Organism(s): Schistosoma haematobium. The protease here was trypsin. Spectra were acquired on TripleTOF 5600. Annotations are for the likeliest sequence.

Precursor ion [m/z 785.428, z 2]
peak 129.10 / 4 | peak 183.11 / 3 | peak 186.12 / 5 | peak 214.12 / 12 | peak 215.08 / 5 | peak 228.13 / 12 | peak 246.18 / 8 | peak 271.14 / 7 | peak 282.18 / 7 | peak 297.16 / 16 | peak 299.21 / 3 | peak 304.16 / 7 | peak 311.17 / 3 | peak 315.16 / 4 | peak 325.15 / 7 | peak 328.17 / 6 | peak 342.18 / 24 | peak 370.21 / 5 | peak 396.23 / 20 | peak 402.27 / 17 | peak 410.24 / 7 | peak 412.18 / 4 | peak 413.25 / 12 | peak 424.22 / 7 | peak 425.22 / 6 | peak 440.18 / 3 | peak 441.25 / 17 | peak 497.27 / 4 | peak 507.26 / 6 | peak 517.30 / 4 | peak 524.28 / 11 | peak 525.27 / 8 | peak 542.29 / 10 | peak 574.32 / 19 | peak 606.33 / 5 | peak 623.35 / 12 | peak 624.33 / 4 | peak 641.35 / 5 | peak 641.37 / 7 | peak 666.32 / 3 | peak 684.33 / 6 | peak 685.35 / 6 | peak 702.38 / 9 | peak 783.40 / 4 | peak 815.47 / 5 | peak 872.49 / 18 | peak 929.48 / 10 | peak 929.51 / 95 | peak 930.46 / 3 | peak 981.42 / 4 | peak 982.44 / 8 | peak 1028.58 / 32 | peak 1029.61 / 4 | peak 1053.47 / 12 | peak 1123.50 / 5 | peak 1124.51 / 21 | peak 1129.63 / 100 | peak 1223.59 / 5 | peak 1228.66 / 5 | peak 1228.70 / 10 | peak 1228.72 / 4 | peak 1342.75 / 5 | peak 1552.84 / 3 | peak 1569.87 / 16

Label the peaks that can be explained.
246.18 is y2+; 402.27 is y4+; 517.30 is y5+; 574.32 is y6+; 702.38 is y7+; 815.47 is y8+; 872.49 is y9+; 929.51 is y10+; 1028.58 is y11+; 1129.63 is y12+; 1228.70 is y13+; 1342.75 is y14+; 228.13 is b3+; 342.18 is b4+; 441.25 is b5+; 542.29 is b6+; 641.37 is b7+; 129.10 is y1-H2O+; 685.35 is y7-NH3+; 606.33 is y13-NH3++; 325.15 is b4-NH3+; 424.22 is b5-NH3+; 524.28 is b6-H2O+; 525.27 is b6-NH3+; 623.35 is b7-H2O+; 624.33 is b7-NH3+; 413.25 is a5+; 1569.87 is prec+; 186.12 is internal-VN-CO; 214.12 is internal-VN; 271.14 is internal-GVN; 370.21 is internal-GVNV

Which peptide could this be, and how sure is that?
AGVNVTVGGLQGDGVVK
Est. probability: 99%

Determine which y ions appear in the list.
y2, y4, y5, y6, y7, y8, y9, y10, y11, y12, y13 and y14.

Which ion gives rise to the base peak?
You are looking at y12+ at m/z 1129.63, which corresponds to the last 12 residues (TVGGLQGDGVVK), charge 1+.

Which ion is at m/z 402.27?
Identity of m/z 402.27: y4+ - the last 4 residues (GVVK), charge 1+.